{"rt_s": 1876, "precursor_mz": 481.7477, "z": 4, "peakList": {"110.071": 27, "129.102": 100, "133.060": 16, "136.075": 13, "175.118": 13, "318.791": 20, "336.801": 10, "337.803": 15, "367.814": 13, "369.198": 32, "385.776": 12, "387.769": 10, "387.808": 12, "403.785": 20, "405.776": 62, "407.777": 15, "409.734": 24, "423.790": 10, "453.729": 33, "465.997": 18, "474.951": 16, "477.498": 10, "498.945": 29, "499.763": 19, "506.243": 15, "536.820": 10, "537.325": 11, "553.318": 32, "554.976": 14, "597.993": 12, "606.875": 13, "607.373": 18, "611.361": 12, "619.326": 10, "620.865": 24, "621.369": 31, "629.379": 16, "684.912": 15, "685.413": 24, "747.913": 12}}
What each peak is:
506.24 → y4
619.33 → y5
129.10 → y1-H2O
477.50 → prec-NH3 4+
Top hit: SREKM(ox)DLTAKELTEEK (60%); other (40%)
Neutral mass: 1922.962 Da

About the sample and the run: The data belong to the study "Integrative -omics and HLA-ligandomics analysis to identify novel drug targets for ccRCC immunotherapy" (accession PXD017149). In terms of species, the sample is from Homo sapiens. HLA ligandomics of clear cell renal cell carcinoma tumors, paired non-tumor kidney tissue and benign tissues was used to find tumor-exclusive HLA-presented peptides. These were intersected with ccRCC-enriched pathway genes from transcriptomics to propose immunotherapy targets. Sample details: material: tumor tissue; clinical group: clear cell renal cell carcinoma; extract: HLA class II peptides (Tü39 and L243 immunoprecipitation). Digestion enzyme: none used. Acquisition: HCD on LTQ Orbitrap.